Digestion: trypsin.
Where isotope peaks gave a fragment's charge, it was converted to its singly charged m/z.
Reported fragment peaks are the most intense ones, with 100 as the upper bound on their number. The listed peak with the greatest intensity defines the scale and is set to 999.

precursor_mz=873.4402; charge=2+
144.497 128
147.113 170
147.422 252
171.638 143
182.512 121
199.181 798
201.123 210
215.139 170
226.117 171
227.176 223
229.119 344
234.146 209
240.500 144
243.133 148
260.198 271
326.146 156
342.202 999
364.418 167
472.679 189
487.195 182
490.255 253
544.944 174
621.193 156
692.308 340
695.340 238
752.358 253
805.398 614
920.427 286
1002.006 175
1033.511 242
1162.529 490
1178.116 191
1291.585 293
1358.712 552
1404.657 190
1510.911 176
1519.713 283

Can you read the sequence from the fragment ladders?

In neutral form, the 2+ precursor at m/z 873.4402 has a mass of 1744.866 Da.

y ions in order from the C-terminus, measured from water plus a proton (19.018):
y1 147.113: +128.095 = K
y2 260.198: +113.085 = L/I
y4 490.255: +230.057 = possibly D + D
y6 692.308: +202.053 = a gap that fits D + S (order open)
y7 805.398: +113.090 = L/I
y8 920.427: +115.029 = D
y9 1033.511: +113.084 = L/I
y11 1291.585: +258.074 = possibly E + E
y12 1404.657: +113.072 = L/I
Last y -> MH+ (whole peptide): 341.22 = an unresolved gap

b series, N-terminal end first, starting from the mass of a proton (1.007):
b2 227.176: +226.169 = possibly L/I + L/I
b3 342.202: +115.026 = D

What the steps support is (226.169 Da)DL(258.074 Da)LDL(202.053 Da)(230.057 Da)LK; they leave the rest open. L = Leu or Ile.

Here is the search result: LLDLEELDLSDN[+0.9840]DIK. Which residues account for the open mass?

LL accounts for the 226.169 gap (calc. 226.168).
EE accounts for the 258.074 gap (calc. 258.085).
SD accounts for the 202.053 gap (calc. 202.059).
N[+0.9840]D accounts for the 230.057 gap (calc. 230.054).
Calculated mass 1744.862 Da; observed 1744.866 Da.

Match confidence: 95%
Identified fragments: 147.113 -> y1 +K, 260.198 -> y2 +I, 490.255 -> y4 +N[+0.9840]D, 692.308 -> y6 +SD, 805.398 -> y7 +L, 920.427 -> y8 +D, 1033.511 -> y9 +L, 1162.529 -> y10 +E, 1291.585 -> y11 +E, 1404.657 -> y12 +L, 1519.713 -> y13 +D, 227.176 -> b2 +LL, 342.202 -> b3 +D, 199.181 -> a2, 201.123 -> int LS, 215.139 -> int LE-CO, 229.119 -> int LD, 243.133 -> int LE